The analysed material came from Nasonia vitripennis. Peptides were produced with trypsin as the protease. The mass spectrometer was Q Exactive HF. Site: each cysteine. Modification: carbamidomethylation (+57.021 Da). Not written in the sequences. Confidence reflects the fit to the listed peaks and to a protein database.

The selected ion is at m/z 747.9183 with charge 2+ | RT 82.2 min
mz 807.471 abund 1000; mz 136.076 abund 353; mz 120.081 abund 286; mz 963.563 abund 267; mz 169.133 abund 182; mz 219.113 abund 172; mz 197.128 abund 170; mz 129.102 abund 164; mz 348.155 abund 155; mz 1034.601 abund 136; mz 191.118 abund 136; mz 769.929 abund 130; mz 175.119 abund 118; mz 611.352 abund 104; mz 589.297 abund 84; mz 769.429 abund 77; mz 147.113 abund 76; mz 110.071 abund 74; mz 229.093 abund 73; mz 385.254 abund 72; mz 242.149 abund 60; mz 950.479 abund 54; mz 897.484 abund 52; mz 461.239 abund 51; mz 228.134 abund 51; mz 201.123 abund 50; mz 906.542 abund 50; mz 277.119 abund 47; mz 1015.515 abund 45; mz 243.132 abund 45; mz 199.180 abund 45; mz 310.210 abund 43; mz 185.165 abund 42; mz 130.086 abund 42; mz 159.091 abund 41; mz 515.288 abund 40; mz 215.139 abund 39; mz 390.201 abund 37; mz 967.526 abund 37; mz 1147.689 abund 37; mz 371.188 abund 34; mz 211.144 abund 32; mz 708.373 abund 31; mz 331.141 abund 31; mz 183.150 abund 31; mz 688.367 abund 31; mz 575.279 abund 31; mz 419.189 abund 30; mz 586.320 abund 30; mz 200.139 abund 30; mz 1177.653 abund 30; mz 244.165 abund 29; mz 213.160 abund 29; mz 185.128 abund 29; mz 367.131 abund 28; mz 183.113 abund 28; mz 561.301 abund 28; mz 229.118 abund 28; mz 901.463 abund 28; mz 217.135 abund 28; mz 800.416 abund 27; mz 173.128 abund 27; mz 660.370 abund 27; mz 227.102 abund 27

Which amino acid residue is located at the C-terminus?
R, arginine.

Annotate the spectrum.
120.08 imm F; 169.13 int VP-CO; 175.12 y1; 183.15 int PL-CO; 185.13 int LA; 191.12 a2; 197.13 int VP; 211.14 int PL; 215.14 int EL-CO; 219.11 b2; 227.10 int PE; 228.13 int AGV; 242.15 int LAG; 243.13 int EL; 277.12 int FE; 348.16 b3; 385.25 y3; 390.20 int FEL; 461.24 b4; 561.30 a6; 589.30 b6; 611.35 y5; 660.37 a7; 688.37 b7; 807.47 y7; 906.54 y8; 963.56 y9; 1034.60 y10; 1147.69 y11

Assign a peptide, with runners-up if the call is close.
AFELAGVPVPEPLR
P(correct): 99%

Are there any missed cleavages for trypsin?
No, none.

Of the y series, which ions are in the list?
y1, y3, y5, y7, y8, y9, y10 and y11.

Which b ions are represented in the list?
b2, b3, b4, b6 and b7.